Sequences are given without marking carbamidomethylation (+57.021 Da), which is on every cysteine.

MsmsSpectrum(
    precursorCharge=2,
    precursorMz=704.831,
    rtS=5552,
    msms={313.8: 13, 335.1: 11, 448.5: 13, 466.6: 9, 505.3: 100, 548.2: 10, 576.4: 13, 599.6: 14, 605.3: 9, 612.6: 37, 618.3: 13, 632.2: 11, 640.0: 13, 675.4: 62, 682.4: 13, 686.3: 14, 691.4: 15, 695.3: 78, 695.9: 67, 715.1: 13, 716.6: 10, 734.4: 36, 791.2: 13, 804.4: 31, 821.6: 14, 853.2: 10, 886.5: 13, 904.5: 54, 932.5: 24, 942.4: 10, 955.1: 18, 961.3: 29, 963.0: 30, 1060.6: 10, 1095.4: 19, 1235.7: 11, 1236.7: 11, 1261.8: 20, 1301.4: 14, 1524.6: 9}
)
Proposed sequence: ALEYGAEGIGLCR
Confidence: secure, 99%
Other candidates: none in contention
Theoretical neutral mass: 1407.6816 Da
Backbone bonds with an ion: 9 of 12
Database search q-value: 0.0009
Protein's organism: Desulfonema magnum
Measured neutral mass: 1407.647 Da
Identified fragments: y4 (505.3), prec-18^2 (695.9), y6 (675.4), b9 (904.5), y11^2 (612.6), b7 (734.4), y7 (804.4), y9 (932.5), y3 (448.5), y5 (618.3), b9-18 (886.5), y2 (335.1), y10^2 (548.2), b6 (605.3)

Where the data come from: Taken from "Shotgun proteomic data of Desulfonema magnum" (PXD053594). Sampled organism(s): Desulfonema magnum str. Montpellier. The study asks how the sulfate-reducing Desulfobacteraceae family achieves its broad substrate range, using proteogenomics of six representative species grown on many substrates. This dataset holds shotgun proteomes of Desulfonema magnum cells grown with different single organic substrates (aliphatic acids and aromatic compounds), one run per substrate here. Recorded for this sample: material: cells; medium: 4-hydroxybenzoate; extract: whole-cell lysate, in-solution tryptic digest (shotgun). Protease used: trypsin. Source instrument: Bruker Daltonics amaZon series. Expect fragment mass errors of up to 0.5 m/z.